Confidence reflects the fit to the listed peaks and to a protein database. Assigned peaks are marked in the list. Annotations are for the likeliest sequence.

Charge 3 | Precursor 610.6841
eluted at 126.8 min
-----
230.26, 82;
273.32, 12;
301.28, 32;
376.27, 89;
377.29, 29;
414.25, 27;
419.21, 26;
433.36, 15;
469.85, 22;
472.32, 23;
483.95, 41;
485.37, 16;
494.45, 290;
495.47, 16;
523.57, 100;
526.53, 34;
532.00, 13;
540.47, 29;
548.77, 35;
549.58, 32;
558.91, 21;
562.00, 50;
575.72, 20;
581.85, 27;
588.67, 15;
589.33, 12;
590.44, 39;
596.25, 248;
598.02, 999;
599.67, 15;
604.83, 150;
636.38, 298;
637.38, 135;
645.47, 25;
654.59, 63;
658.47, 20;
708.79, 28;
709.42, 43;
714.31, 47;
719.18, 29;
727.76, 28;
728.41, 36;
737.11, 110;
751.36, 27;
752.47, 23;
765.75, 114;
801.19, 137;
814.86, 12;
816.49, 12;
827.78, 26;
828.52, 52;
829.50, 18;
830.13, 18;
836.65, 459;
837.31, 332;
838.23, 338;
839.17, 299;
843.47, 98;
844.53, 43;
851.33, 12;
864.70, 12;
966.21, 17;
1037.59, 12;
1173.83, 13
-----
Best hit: unidentified
Measured neutral mass: 1829.030 Da

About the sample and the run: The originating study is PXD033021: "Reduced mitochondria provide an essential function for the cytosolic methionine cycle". The sample under study is from Paratrimastix pyriformis. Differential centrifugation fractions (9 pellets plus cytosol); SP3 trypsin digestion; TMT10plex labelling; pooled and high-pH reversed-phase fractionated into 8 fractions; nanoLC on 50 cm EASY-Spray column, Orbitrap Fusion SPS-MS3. Recorded for this sample: material: cells; tmt channels: differential centrifugation subcellular fractions (LOPIT). Protein digestion was performed with trypsin. Which instrument and fragmentation? Orbitrap Fusion and CID. Expect fragment mass errors of up to 0.5 m/z.